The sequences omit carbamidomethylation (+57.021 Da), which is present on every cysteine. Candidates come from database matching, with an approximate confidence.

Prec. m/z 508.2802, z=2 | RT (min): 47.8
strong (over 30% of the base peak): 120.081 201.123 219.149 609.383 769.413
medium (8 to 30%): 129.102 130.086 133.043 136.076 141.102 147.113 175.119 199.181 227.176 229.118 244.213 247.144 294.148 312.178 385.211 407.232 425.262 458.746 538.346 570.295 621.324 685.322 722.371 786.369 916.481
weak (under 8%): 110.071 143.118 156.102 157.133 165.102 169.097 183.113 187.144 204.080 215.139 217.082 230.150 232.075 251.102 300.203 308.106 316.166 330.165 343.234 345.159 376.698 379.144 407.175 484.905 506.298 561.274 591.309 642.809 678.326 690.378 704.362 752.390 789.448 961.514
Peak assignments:
- y1 +R, 175.119
- y2 +H, 312.178
- y3 +I, 425.262
- y4 +L, 538.346
- y5 +A, 609.383
- y6 +C, 769.413
- y6 2+, 385.211
- y7 +F, 916.481
- y7 2+, 458.746
- b2 +VF, 247.144
- b3 +C, 407.175
- y6-NH3, 752.390
- y6-NH3 2+, 376.698
- a2, 219.149
- int LI-CO, 199.181
- int CA-CO, 204.080
- int LI, 227.176
- int CA, 232.075
- int FC, 308.106
- int CAL, 345.159
- int FCA, 379.144
- immonium H, 110.071
- immonium F, 120.081
- immonium C(cam), 133.043
Proposed peptide: VFCALIHR
Confidence: very high, 99%
Modifications: only the fixed ones; Chemical formula: C46H74N14O10S; Intensity explained: 51%; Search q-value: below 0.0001; Measured neutral mass: 1014.546 Da; Order not fixed by the main ion series: none

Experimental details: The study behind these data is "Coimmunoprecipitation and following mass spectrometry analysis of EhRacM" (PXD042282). The sample was prepared from Entamoeba histolytica HM-1:IMSS. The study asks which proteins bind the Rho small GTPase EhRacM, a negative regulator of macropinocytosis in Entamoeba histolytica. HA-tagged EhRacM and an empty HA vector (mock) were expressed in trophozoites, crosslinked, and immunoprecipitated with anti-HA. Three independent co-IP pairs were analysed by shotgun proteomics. Conditions of this sample: strain: HM-1:IMSS; material: trophozoites; genotype: HA-EhRacM overexpression; treatment: DSP crosslinking; medium: BIS medium; extract: anti-HA co-immunoprecipitation eluate. The digestion used trypsin. Instrument of acquisition: Orbitrap Fusion Lumos.